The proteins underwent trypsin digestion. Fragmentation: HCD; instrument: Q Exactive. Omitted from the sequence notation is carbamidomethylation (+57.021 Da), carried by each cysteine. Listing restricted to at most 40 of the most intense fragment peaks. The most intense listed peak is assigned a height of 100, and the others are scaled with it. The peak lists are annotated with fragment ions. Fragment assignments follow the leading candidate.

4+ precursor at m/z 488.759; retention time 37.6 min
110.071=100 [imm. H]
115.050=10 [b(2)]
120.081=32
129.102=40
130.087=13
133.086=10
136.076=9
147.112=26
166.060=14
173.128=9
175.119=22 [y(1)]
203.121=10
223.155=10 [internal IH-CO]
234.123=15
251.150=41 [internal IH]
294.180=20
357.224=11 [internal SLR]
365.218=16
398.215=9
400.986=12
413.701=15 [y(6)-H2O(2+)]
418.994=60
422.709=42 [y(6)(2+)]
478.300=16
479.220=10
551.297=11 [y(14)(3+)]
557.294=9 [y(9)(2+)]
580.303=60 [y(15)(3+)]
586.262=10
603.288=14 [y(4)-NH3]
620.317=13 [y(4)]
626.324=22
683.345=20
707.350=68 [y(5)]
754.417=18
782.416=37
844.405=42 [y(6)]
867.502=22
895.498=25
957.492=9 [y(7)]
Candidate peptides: {"GGVSLRPGDGVIHSW[+31.9898]LNR": "85%"}
PTMs: dioxidation on W15 | Chemical formula: C84H134N28O26 | Calculated monoisotopic mass: 1951.0024 Da | Matched intensity: 50% | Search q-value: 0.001 | Observed mass: 1951.007 Da | Order not shown by the fragments: L5-D9, G10-V11, W15-N17